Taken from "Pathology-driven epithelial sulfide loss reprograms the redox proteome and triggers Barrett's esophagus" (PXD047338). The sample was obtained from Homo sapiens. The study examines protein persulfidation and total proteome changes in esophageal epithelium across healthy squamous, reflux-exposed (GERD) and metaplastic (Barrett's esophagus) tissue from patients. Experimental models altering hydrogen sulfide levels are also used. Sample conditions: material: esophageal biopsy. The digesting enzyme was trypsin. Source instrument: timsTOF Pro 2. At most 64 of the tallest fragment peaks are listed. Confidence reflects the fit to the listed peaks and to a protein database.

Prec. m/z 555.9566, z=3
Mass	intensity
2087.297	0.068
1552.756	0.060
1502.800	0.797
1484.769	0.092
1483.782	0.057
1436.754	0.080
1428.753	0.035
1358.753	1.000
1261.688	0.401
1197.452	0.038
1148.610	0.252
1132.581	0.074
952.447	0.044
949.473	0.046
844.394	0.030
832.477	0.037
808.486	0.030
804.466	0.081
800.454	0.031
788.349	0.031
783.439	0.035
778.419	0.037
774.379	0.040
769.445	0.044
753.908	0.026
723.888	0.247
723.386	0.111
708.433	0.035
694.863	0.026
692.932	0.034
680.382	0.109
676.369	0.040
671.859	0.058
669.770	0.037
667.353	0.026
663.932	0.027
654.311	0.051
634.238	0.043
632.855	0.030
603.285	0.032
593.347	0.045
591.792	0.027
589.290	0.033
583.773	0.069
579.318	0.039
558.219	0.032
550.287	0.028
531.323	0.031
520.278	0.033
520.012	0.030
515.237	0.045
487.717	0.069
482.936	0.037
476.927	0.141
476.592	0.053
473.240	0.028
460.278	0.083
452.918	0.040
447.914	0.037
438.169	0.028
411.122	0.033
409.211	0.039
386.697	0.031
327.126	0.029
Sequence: YGSPINTFTVRPGTR
Confidence in the match: very likely, 90%
Alternatives: none found
Mods: none
Elemental formula: C74H116N22O22
Theoretical neutral mass: 1664.8635 Da
Matched intensity: 51%
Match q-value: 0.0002
From protein: Uncharacterized protein C6orf132 (C6orf132, Q5T0Z8)
Protein positions: 1158-1172
Peak labels:
m/z 550.287: precursor-NH3³⁺
m/z 667.353: b12²⁺
m/z 723.386: y13²⁺
m/z 769.445: y7-NH3
m/z 1148.610: y10
m/z 1261.688: y11
m/z 1358.753: y12
m/z 1428.753: y13-NH3
m/z 1484.769: y14-H2O
m/z 1502.800: y14